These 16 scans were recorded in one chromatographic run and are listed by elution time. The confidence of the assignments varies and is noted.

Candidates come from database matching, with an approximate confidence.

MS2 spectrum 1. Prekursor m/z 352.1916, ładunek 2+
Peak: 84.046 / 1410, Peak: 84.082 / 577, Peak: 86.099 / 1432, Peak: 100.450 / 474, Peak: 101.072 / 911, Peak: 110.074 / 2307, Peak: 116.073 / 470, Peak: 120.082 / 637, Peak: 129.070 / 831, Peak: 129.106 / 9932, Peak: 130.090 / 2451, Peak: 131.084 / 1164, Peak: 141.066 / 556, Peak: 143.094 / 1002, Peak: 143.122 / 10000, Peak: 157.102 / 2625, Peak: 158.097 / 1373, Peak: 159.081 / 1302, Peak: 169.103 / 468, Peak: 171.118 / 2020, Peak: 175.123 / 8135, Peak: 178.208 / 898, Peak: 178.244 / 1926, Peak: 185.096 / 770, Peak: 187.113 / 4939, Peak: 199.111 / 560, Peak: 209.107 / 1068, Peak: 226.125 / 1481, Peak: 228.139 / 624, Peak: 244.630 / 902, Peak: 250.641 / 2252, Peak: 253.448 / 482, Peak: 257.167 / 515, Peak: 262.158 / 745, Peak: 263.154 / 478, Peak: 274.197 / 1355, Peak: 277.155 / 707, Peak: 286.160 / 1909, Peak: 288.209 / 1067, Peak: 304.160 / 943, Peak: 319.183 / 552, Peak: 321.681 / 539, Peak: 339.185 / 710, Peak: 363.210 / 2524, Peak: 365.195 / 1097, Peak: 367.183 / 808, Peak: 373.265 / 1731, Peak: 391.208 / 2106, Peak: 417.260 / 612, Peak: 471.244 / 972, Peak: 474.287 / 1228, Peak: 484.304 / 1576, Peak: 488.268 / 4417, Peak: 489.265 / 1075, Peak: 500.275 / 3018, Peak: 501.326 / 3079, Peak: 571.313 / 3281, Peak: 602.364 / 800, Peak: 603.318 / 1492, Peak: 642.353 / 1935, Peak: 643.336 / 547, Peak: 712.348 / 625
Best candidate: none found

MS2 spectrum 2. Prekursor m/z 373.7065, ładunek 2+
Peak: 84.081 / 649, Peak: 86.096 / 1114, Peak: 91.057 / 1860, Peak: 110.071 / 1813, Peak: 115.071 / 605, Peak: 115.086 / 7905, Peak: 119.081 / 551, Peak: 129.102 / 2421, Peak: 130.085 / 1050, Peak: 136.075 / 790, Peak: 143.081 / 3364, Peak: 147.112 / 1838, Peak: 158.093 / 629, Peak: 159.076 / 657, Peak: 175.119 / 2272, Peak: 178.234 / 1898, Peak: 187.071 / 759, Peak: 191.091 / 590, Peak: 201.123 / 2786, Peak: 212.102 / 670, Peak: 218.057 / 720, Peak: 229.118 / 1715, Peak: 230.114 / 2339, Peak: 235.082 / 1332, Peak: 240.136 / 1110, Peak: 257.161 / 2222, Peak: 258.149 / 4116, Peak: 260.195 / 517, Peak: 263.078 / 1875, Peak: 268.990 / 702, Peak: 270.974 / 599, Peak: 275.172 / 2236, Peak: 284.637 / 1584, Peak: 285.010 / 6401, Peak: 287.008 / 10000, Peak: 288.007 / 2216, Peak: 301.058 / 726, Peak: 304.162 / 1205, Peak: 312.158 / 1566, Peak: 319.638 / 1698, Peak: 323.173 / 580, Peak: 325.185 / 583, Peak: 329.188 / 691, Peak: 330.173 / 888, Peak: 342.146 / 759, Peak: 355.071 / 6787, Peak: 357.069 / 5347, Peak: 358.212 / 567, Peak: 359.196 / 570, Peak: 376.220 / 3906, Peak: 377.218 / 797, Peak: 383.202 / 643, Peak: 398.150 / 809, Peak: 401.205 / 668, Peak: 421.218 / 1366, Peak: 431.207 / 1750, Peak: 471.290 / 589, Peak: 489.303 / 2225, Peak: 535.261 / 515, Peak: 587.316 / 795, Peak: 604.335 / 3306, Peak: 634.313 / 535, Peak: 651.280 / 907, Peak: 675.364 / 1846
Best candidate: AADLTQK
Posterior probability: 95%
Assigned peaks:
mz,ion
84.081,immonium K-NH3
86.096,immonium L/I
115.086,a2
129.102,y1-H2O
130.085,y1-NH3
143.081,b2
147.112,y1
230.114,a3
257.161,y2-H2O
258.149,y2-NH3
275.172,y2
329.188,y6-H2O++
358.212,y3-H2O
359.196,y3-NH3
376.220,y3
401.205,int(ADLT)
471.290,y4-H2O
489.303,y4
604.335,y5
675.364,y6

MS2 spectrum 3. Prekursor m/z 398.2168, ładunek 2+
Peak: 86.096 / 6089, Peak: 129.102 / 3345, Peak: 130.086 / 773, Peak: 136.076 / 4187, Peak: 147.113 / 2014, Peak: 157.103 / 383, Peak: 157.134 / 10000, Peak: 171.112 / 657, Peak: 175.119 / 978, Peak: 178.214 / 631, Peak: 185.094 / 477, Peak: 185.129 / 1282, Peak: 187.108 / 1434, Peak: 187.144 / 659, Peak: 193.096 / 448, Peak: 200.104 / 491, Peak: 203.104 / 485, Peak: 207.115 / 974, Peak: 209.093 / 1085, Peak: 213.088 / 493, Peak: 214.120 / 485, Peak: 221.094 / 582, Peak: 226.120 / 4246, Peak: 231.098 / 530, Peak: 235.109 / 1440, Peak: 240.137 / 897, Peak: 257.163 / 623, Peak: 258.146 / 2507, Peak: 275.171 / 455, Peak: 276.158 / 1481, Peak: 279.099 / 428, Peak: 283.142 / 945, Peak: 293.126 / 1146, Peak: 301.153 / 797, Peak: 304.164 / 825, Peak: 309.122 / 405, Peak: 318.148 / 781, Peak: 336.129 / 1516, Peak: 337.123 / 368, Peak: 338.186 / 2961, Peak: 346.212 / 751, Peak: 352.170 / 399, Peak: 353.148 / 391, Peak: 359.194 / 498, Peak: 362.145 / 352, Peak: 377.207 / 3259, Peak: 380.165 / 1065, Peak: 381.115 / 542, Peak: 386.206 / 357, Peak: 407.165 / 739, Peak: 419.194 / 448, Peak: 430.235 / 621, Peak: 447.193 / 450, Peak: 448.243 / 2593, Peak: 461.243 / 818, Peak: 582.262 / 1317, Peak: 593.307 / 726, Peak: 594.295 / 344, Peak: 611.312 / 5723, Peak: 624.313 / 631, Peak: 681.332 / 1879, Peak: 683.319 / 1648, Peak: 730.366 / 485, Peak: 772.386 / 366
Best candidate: AIYATEK
Posterior probability: 90%
Assigned peaks:
mz,ion
86.096,immonium L/I
129.102,y1-H2O
130.086,y1-NH3
136.076,immonium Y
147.113,y1
157.134,a2
185.129,b2
203.104,int(TE-CO)
207.115,int(YA-CO)
213.088,int(TE-H2O)
231.098,int(TE)
235.109,int(YA)
258.146,y2-H2O
276.158,y2
359.194,y3-H2O
377.207,y3
430.235,y4-H2O
448.243,y4
593.307,y5-H2O
611.312,y5

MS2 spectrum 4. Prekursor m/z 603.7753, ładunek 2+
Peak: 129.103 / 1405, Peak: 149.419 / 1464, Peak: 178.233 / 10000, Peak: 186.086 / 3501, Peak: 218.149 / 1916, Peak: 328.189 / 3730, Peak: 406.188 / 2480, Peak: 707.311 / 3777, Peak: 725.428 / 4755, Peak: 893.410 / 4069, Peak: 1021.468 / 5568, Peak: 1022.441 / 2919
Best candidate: GQGASVWDSDGK
Posterior probability: 85%
Assigned peaks:
mz,ion
129.103,y1-H2O
186.086,b2
406.188,y4
707.311,y6
893.410,y8
1021.468,y10

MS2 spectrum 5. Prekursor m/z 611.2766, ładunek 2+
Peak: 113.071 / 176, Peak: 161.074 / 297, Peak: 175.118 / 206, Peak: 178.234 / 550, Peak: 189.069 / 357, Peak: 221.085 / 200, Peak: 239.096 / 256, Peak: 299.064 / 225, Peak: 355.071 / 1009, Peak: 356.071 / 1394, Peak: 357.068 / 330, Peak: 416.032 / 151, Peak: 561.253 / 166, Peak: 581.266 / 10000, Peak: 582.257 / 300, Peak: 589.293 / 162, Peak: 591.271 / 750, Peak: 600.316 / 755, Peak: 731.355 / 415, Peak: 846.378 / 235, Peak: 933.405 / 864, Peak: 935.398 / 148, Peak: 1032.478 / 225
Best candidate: unidentified

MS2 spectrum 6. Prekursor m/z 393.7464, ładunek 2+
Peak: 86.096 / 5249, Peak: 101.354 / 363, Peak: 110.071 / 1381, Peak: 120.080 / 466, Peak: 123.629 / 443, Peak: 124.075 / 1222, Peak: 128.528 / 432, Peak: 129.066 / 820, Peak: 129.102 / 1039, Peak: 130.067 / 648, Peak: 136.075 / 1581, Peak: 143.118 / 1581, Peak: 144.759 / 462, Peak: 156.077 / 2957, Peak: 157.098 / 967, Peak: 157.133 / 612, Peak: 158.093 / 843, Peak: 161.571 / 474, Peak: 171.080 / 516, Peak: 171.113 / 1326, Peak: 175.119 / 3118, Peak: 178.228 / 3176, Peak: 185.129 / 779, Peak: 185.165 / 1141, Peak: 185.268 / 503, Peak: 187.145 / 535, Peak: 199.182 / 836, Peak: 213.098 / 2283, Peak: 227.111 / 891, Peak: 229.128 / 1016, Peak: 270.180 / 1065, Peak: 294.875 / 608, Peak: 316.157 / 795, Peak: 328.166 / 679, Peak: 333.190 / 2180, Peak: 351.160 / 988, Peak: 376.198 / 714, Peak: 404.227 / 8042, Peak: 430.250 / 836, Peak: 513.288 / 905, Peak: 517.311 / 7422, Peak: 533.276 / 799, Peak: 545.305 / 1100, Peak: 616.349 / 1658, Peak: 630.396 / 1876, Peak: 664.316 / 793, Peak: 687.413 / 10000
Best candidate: VGLLASAR
Posterior probability: 98%
Assigned peaks:
mz,ion
86.096,immonium L/I
129.102,a2
143.118,int(GL-CO)
157.098,b2
157.133,int(LA-CO)
158.093,y1-NH3
171.113,int(GL)
175.119,y1
185.129,int(LA)
229.128,y2-NH3
270.180,b3
316.157,y3-NH3
333.190,y3
404.227,y4
517.311,y5
630.396,y6
687.413,y7

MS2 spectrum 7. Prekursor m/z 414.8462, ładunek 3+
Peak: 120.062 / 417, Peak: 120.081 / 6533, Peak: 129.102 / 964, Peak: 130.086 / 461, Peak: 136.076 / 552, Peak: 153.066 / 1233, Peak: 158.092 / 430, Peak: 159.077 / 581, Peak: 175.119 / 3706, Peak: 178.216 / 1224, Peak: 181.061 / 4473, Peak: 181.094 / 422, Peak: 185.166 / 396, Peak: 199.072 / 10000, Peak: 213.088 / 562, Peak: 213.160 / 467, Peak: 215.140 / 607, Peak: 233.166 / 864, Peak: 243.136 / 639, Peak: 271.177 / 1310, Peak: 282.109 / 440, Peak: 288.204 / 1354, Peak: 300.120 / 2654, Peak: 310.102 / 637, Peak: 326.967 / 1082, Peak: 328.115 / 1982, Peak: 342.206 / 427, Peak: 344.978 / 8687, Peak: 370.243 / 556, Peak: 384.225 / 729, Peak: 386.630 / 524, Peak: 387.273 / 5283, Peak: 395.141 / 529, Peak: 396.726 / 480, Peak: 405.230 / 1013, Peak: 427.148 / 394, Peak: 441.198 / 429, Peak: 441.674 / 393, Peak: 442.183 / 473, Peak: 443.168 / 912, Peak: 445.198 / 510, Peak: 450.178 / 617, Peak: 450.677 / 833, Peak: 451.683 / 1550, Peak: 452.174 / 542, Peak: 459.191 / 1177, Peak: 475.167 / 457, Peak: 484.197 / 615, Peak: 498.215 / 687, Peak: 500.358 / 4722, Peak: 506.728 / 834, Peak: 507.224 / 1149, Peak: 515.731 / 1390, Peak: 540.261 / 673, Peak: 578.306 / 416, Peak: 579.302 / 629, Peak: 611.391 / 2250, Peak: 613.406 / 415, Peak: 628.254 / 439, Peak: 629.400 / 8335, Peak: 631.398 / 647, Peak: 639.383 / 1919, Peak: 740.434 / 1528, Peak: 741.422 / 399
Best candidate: not identified

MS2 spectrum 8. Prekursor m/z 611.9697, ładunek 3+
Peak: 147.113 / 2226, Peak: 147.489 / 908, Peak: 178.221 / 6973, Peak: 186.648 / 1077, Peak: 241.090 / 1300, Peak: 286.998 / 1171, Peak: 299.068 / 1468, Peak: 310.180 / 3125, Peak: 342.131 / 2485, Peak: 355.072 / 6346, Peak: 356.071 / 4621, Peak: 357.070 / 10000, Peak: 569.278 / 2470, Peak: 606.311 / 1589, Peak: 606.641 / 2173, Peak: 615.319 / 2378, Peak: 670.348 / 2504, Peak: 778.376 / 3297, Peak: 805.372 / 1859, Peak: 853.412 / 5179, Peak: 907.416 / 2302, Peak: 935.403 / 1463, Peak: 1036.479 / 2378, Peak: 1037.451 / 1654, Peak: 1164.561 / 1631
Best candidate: KPEDVTKEEYASFYK
Posterior probability: 99%
Assigned peaks:
mz,ion
147.113,y1
310.180,y2
342.131,int(PED)
569.278,y14+++
615.319,y5
670.348,b6
778.376,y6
853.412,y14++
907.416,y7
1036.479,y8
1164.561,y9

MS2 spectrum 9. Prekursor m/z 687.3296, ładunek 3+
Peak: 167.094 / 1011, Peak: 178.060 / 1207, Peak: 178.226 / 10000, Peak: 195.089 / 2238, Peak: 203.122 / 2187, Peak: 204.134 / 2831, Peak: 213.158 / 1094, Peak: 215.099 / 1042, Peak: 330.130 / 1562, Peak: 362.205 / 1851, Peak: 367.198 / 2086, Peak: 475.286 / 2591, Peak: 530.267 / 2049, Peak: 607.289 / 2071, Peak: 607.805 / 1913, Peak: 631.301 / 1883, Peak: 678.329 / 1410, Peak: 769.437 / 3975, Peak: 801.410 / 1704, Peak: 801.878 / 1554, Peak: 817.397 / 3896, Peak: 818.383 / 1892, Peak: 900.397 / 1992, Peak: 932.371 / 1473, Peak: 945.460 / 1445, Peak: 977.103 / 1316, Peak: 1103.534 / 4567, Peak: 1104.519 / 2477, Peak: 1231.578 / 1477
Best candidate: no confident match

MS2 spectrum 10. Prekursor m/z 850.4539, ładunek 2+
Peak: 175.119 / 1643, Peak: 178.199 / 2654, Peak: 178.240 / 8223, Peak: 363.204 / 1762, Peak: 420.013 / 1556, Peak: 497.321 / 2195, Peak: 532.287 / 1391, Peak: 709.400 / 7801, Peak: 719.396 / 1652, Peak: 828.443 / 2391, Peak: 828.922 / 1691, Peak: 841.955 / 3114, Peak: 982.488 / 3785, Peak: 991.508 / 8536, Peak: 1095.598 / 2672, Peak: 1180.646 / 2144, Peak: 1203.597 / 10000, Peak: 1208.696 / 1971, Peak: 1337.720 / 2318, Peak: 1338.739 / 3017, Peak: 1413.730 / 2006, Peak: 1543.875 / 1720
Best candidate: not identified

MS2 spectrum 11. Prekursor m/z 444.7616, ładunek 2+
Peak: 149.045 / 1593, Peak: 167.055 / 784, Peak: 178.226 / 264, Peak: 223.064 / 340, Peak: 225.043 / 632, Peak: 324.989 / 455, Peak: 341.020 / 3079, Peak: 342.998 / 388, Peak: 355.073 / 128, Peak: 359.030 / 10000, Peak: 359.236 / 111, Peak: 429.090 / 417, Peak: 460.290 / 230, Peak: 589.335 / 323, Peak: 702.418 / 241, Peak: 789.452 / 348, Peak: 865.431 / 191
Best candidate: VSLETIAR
Posterior probability: 90%
Assigned peaks:
mz,ion
460.290,y4
589.335,y5
702.418,y6
789.452,y7

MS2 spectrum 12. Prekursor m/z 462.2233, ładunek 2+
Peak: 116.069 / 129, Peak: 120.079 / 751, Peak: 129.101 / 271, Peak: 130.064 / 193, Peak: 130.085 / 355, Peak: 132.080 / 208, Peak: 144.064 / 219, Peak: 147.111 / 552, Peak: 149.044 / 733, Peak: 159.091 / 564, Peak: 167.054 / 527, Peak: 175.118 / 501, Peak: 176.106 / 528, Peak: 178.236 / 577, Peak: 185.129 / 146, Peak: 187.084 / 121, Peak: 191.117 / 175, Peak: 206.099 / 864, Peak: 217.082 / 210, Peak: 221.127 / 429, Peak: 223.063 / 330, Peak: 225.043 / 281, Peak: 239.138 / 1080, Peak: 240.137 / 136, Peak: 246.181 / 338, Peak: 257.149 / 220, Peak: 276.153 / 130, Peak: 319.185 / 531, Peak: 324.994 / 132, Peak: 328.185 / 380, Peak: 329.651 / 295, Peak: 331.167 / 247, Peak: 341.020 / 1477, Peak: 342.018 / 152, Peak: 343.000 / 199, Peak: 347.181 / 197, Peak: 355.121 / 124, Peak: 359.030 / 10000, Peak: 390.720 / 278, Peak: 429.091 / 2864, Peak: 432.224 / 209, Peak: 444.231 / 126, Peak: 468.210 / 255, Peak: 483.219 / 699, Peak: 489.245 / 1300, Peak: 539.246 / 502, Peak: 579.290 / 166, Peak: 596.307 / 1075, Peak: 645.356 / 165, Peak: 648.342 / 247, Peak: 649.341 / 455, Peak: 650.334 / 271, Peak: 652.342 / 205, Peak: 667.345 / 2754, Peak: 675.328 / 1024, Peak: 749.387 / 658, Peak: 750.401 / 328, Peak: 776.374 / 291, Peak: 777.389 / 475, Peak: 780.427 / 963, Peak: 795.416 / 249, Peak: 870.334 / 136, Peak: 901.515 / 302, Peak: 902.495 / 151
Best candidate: FTWGAADR
Posterior probability: 85%
Assigned peaks:
mz,ion
120.079,immonium F
159.091,immonium W
175.118,y1
221.127,a2
329.651,y6-NH3++
432.224,y4
489.245,y5
675.328,y6
776.374,y7

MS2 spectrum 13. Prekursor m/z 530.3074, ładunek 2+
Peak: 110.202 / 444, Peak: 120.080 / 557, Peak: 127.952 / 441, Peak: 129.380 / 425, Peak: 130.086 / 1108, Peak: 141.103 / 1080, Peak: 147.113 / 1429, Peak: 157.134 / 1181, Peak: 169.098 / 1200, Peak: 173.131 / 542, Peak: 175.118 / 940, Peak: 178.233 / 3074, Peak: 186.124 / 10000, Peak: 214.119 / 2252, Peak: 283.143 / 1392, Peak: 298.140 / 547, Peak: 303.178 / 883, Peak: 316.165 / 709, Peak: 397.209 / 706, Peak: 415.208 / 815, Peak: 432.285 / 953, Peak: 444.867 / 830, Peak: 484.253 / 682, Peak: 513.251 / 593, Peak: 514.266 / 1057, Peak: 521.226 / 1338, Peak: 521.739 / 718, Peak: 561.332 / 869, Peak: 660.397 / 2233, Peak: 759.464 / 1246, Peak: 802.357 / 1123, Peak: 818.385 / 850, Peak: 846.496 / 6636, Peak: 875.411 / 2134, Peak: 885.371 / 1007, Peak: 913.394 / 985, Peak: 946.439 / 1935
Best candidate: NVSVVESVVK
Posterior probability: 98%
Assigned peaks:
mz,ion
130.086,y1-NH3
147.113,y1
186.124,a2
214.119,b2
283.143,b3-H2O
432.285,y4
561.332,y5
660.397,y6
759.464,y7
846.496,y8

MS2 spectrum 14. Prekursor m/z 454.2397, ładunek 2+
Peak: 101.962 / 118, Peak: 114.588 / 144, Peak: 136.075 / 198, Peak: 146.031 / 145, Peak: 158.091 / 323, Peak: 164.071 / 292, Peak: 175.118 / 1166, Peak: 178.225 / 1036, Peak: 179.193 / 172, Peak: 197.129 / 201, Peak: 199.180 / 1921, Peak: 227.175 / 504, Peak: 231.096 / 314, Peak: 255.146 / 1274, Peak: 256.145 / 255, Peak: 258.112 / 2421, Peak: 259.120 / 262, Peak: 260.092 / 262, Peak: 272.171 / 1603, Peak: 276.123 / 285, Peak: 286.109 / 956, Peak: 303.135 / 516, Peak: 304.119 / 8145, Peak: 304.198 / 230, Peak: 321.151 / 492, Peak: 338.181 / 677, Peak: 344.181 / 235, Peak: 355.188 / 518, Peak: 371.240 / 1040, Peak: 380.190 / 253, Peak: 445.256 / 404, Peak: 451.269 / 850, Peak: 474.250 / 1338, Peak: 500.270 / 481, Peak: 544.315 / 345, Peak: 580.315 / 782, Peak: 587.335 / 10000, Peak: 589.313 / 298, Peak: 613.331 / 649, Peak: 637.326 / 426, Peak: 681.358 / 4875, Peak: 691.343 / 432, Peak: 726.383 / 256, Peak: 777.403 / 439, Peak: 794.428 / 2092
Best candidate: none found

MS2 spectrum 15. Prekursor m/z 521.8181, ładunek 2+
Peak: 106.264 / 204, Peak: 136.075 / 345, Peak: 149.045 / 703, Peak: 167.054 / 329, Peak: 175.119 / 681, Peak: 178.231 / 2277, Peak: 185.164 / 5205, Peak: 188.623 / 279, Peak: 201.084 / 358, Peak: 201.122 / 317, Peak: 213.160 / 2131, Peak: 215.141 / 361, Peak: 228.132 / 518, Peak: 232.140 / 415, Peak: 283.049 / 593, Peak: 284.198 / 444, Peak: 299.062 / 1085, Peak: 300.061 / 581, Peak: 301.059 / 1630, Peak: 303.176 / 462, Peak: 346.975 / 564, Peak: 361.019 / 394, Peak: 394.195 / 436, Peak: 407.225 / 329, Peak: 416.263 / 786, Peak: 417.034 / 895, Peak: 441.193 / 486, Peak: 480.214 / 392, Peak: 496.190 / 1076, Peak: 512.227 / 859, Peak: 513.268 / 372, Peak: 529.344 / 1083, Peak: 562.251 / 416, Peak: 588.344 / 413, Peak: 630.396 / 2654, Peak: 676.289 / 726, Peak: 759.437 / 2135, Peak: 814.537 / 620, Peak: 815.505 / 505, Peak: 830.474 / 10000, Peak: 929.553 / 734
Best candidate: LVADTLLAAR
Posterior probability: 55%
Assigned peaks:
mz,ion
175.119,y1
185.164,a2
213.160,b2
215.141,int(TL)
284.198,b3
407.225,y8-NH3++
759.437,y7
830.474,y8
929.553,y9

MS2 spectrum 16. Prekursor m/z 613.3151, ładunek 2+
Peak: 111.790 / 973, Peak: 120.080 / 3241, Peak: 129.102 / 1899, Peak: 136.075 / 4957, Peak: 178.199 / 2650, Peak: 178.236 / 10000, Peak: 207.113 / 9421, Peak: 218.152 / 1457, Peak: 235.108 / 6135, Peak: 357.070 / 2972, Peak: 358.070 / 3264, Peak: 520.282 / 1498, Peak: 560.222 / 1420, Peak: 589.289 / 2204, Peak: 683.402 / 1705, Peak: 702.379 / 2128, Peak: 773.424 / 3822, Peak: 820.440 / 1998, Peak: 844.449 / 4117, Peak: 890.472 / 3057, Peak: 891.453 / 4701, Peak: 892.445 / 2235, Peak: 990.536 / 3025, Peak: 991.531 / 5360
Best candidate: AYFAALDEAVR
Posterior probability: 95%
Assigned peaks:
mz,ion
120.080,immonium F
136.075,immonium Y
207.113,a2
235.108,b2
589.289,y5
702.379,y6
773.424,y7
844.449,y8
991.531,y9

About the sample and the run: Sampled organism(s): Pyropia haitanensis. Sample conditions: material: thalli; treatment: hydrated (control). Enzyme: trypsin. Instrument used: Orbitrap Fusion Lumos. Fragmentation used: HCD.